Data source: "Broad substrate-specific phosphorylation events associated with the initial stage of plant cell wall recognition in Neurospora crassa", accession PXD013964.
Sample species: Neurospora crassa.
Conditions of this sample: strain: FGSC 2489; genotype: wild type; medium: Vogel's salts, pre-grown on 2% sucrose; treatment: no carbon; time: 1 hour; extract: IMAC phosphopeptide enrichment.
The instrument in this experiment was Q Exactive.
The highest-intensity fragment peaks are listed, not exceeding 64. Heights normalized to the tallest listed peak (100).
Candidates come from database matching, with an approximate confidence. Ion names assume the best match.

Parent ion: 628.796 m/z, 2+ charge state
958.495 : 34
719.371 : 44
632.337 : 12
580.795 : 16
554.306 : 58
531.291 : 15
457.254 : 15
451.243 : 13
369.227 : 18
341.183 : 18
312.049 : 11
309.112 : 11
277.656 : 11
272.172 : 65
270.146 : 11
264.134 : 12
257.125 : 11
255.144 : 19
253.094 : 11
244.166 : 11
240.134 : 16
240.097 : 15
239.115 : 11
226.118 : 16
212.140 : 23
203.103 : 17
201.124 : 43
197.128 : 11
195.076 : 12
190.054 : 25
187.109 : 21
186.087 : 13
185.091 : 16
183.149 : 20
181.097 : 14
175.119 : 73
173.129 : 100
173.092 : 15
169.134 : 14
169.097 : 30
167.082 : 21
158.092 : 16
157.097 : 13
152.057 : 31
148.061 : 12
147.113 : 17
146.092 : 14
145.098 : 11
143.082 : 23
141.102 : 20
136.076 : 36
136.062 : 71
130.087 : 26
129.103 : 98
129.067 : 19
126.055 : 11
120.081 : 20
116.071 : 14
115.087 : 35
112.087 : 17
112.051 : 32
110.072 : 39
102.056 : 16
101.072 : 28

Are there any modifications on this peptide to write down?
Yes. To report: phosphorylation on S4.

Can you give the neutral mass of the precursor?
With 1.00728 as the proton mass, (m/z − 1.00728) × 2 = 1255.577 Da.

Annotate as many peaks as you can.
112.087: R-17 immonium, 158.092: y1-17, 173.129: a2, 175.119: y1, 201.124: b2, 244.166: a3, 255.144: y2-17, 272.172: y2, 341.183: b4-98, 531.291: y5, 632.337: y6, 719.371: y7, 958.495: y10-98

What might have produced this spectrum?
SIAS(+79.97)VSTATSPR - confident, 99%

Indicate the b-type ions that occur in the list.
b2.

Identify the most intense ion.
m/z 173.129 is a2: the first 2 residues (SI), charge 1+, minus CO.